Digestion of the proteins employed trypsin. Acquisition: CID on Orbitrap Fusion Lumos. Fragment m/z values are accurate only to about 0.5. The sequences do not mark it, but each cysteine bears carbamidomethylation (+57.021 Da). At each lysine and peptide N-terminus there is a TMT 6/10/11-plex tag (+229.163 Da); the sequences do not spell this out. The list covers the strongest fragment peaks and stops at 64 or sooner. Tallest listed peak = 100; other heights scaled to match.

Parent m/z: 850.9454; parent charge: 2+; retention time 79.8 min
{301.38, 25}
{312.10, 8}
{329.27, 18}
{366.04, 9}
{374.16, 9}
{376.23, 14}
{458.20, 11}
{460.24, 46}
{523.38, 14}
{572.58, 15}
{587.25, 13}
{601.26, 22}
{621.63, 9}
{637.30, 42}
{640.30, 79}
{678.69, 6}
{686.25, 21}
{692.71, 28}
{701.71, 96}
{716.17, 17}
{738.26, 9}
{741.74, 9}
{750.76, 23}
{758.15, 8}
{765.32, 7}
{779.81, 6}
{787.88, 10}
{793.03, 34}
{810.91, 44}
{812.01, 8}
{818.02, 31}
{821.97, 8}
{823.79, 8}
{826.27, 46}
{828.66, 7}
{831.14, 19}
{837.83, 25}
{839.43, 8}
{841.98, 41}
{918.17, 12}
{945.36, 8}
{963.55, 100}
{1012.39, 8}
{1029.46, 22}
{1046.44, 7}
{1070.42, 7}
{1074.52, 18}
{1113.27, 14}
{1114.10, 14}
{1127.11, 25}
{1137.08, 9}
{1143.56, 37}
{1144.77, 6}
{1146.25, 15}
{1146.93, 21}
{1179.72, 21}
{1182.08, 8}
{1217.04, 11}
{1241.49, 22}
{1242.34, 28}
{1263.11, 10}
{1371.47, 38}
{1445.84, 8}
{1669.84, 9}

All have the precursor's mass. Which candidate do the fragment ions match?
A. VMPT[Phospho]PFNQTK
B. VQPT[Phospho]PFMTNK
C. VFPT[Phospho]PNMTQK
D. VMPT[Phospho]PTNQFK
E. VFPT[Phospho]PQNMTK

It's D: VMPT[Phospho]PTNQFK.

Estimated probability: 98%
Labelled peaks:
301.38  a1
329.27  b1
376.23  y1
460.24  b2
523.38  y2
572.58  y8-H3PO4^2 or y7^2
621.63  y8^2
640.30  b4-H3PO4
738.26  b4
765.32  y4
841.98  parent-H2O^2
963.55  y6
1046.44  y7-H3PO4
1143.56  y8-H3PO4
1241.49  y8